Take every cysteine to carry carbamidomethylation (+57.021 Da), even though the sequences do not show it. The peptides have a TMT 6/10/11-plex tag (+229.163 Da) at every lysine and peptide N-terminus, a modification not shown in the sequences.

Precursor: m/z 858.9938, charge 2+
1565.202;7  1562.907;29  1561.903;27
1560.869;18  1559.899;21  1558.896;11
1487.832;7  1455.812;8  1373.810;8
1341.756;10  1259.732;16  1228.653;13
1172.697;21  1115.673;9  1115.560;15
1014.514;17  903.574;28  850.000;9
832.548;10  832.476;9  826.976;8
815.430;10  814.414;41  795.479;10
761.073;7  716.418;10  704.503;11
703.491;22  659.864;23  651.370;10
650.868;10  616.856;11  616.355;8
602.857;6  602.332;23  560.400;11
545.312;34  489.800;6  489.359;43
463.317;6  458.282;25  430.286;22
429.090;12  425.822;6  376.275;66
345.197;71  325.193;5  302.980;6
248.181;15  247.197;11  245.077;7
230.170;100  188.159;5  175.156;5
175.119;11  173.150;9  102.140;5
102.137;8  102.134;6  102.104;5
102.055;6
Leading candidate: DLSGPDAETLLK
Est. probability: 99%
Formula: C70[13C]8H131N15[15N]2O25; Theoretical neutral mass: 1715.9711 Da; Precursor mass error: +1.1 ppm; Intensity explained: 48%; Cleavages seen: 8 of 11; Taxon: Rattus norvegicus; Measured neutral mass: 1715.973 Da
Assigned peaks:
1565.202;7[?]  1562.907;29[?]  1561.903;27[?]
1560.869;18[?]  1559.899;21[?]  1558.896;11[?]
1487.832;7[?]  1455.812;8[?]  1373.810;8[?]
1341.756;10[?]  1259.732;16[?]  1228.653;13[?]
1172.697;21[?]  1115.673;9[?]  1115.560;15[?]
1014.514;17[?]  903.574;28[y6]  850.000;9[?]
832.548;10[?]  832.476;9[?]  826.976;8[?]
815.430;10[?]  814.414;41[b6]  795.479;10[?]
761.073;7[?]  716.418;10[?]  704.503;11[?]
703.491;22[y4]  659.864;23[?]  651.370;10[?]
650.868;10[?]  616.856;11[?]  616.355;8[?]
602.857;6[?]  602.332;23[b4]  560.400;11[?]
545.312;34[b3]  489.800;6[?]  489.359;43[y2]
463.317;6[?]  458.282;25[b2]  430.286;22[a2]
429.090;12[?]  425.822;6[?]  376.275;66[y1]
345.197;71[b1]  325.193;5[?]  302.980;6[?]
248.181;15[?]  247.197;11[?]  245.077;7[?]
230.170;100[tag ion]  188.159;5[?]  175.156;5[?]
175.119;11[?]  173.150;9[?]  102.140;5[?]
102.137;8[?]  102.134;6[?]  102.104;5[?]
102.055;6[E immonium]

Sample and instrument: This one is from Rattus norvegicus. Conditions of this sample: strain: INS-1E; material: cell lysate; medium: Krebs-Ringer bicarbonate HEPES buffer; multiplexed conditions: high glucose 16.7 mM and low glucose 2.5 mM at 5, 30 and 60 min. The peptides come from proteins digested with trypsin. Spectra were acquired on LTQ Orbitrap Elite.